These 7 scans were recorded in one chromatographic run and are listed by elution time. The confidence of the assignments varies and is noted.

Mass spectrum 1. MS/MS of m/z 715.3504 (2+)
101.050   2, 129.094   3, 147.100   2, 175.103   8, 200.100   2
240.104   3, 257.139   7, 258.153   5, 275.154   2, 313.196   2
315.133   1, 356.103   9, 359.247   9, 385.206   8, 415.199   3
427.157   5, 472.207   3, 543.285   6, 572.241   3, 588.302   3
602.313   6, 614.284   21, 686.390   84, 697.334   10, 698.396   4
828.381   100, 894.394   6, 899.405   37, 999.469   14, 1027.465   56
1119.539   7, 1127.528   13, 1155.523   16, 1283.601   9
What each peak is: [(200.100, "int. AQ"), (472.207, "b3"), (602.313, "y5"), (614.284, "b5"), (828.381, "b7"), (899.405, "b8"), (999.469, "a9"), (1027.465, "b9"), (1127.528, "a10"), (1155.523, "b10"), (1283.601, "b11")]
Suggested sequence: (+57.02)-REEAAVDAQQQK (speculative); RE(+57.02)EAAVDAQQQK (speculative); REE(+57.02)AAVDAQQQK (speculative)

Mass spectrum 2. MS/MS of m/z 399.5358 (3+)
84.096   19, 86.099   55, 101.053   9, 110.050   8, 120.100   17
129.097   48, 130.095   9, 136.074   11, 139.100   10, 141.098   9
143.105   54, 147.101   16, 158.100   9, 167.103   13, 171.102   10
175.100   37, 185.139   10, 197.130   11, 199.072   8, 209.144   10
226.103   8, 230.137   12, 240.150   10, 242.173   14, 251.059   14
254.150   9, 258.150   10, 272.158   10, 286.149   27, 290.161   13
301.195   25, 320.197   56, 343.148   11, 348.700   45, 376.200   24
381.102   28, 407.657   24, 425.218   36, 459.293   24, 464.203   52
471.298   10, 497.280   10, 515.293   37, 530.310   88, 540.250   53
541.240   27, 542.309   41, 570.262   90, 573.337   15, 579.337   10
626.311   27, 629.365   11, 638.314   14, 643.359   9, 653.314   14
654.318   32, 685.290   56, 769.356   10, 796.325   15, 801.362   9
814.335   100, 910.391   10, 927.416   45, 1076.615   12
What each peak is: [(86.099, "immonium L/I"), (343.148, "y5++"), (464.203, "y7++"), (570.262, "y4"), (685.290, "y5"), (796.325, "y6-H2O"), (814.335, "y6"), (910.391, "y7-NH3"), (927.416, "y7")]
Suggested sequence: LGVIEDH(+57.02)SNR (tentative)

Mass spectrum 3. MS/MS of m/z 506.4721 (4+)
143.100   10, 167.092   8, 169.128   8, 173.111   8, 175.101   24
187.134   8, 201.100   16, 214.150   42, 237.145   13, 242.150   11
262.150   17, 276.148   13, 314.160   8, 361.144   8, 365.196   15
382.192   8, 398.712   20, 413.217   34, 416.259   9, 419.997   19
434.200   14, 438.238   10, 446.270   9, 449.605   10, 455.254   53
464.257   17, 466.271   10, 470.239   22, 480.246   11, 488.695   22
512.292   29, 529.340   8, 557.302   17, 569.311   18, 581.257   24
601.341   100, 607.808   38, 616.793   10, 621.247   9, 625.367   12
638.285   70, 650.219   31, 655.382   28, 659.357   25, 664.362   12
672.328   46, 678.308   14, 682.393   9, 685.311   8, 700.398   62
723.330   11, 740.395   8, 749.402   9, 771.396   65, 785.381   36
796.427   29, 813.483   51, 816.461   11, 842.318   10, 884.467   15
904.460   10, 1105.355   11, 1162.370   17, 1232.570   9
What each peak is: none made
Suggested sequence: unknown

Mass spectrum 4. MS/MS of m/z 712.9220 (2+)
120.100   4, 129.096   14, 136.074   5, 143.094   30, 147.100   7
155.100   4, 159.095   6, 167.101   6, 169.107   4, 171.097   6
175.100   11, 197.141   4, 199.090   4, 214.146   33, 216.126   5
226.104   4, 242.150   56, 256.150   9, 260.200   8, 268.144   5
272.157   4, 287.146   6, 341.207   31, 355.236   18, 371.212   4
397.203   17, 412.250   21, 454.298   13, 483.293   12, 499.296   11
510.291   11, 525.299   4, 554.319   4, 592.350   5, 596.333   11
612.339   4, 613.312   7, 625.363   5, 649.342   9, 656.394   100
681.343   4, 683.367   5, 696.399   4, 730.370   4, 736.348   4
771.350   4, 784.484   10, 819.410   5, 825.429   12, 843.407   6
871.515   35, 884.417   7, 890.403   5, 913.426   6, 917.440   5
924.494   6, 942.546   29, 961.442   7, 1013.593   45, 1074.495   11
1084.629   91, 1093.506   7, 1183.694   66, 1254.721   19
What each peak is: [(242.150, "b2"), (260.200, "y2"), (397.203, "int. PAVE"), (412.250, "b4"), (483.293, "b5"), (510.291, "b11-NH3++"), (554.319, "b6"), (592.350, "y12++"), (656.394, "y6"), (784.484, "y7"), (871.515, "y8"), (942.546, "y9"), (1013.593, "y10"), (1084.629, "y11"), (1183.694, "y12"), (1254.721, "y13")]
Suggested sequence: (+57.02)-IAVAAASKPAVEIK (fair)

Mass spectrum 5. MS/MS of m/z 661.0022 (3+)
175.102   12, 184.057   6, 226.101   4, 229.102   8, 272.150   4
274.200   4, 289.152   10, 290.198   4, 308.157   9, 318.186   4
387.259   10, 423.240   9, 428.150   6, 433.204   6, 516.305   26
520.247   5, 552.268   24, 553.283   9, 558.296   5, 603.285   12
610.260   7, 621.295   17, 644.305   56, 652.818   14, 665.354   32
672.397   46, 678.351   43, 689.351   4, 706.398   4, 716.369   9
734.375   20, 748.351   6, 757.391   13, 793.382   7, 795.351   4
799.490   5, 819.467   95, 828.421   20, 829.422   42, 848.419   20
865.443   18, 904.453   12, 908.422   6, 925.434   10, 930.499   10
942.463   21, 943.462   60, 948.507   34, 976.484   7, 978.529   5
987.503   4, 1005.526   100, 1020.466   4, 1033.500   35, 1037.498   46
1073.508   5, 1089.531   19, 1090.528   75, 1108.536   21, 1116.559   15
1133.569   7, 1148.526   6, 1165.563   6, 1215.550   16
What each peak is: [(433.204, "int. EFK(+27.99)"), (516.305, "y4"), (520.247, "b5"), (558.296, "y9-H2O++"), (603.285, "b6-H2O"), (621.295, "b6"), (672.397, "y5"), (716.369, "b7-H2O"), (734.375, "b7"), (819.467, "y6"), (828.421, "y14-H2O++"), (848.419, "b8"), (930.499, "y7-H2O"), (948.507, "y7"), (976.484, "b9"), (987.503, "y8-H2O"), (1005.526, "y8"), (1033.500, "b10"), (1116.559, "y9-NH3"), (1133.569, "y9")]
Suggested sequence: LGHPDTLNQGEFK(+27.99)ELVR (good)

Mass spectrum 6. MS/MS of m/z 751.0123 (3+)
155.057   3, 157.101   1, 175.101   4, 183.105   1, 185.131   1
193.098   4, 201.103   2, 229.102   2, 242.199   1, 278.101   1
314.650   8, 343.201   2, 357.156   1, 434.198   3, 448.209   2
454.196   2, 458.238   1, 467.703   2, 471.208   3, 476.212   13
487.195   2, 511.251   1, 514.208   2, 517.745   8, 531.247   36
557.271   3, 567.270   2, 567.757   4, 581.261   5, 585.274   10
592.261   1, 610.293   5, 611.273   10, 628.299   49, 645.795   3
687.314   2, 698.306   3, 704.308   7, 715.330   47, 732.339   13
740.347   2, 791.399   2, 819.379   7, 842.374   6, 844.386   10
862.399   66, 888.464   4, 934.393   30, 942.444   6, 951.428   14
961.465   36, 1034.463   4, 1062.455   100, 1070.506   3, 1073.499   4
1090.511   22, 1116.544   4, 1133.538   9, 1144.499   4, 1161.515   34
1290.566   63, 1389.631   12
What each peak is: [(193.098, "a1"), (314.650, "y6++"), (434.198, "y4"), (467.703, "b8++"), (531.247, "y5"), (581.261, "b10++"), (585.274, "b5"), (610.293, "y6-H2O"), (611.273, "y6-NH3"), (628.299, "y6"), (698.306, "y7-NH3"), (715.330, "y7"), (732.339, "b6"), (819.379, "b7"), (844.386, "y8-H2O"), (862.399, "y8"), (934.393, "b8"), (961.465, "y9"), (1034.463, "a9"), (1062.455, "b9"), (1090.511, "y10"), (1144.499, "b10-NH3"), (1161.515, "b10"), (1290.566, "b11"), (1389.631, "b12")]
Suggested sequence: (+57.02)-YGGLHFSDQVEVFSPPGSDR (tentative); YGGLH(+57.02)FSDQVEVFSPPGSDR (speculative)

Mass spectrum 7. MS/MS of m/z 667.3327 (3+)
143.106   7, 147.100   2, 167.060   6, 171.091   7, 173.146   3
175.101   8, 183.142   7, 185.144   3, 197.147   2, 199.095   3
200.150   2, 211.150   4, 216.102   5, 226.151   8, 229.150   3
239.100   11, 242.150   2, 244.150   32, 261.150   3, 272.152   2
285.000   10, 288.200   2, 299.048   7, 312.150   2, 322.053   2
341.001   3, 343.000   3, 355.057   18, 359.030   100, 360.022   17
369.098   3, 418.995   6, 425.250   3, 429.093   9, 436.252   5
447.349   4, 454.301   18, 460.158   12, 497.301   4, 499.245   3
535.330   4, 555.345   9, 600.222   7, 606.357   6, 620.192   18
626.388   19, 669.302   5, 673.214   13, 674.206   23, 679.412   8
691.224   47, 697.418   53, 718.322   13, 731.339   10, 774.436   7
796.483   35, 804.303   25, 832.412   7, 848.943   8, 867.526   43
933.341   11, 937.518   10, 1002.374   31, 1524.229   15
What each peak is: [(216.102, "b2"), (226.151, "y2-H2O"), (242.150, "int. AVA"), (454.301, "y4"), (460.158, "b4"), (555.345, "y5"), (620.192, "b5"), (626.388, "y6"), (673.214, "b6-H2O"), (679.412, "y7-H2O"), (691.224, "b6"), (697.418, "y7"), (796.483, "y8"), (804.303, "b7"), (867.526, "y9"), (933.341, "b8"), (1002.374, "b9-H2O")]
Suggested sequence: (+57.02)-GTDEC(+57.02)AIESIAVAATPIPK (fair)

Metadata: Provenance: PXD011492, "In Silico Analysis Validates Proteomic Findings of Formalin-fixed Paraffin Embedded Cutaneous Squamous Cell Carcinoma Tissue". The sample comes from Homo sapiens. Laser-capture microdissected FFPE tissue was extracted in RapiGest/TEAB with heat, reduced with TCEP, alkylated with iodoacetamide, digested with trypsin and desalted on Oasis HLB. Label-free LC-MS/MS was run on an LTQ Orbitrap. The sample: material: skin tissue, formalin-fixed paraffin-embedded, laser-capture microdissected; clinical group: cutaneous squamous cell carcinoma tumor. Proteolysis was carried out with trypsin. Acquired on LTQ Orbitrap.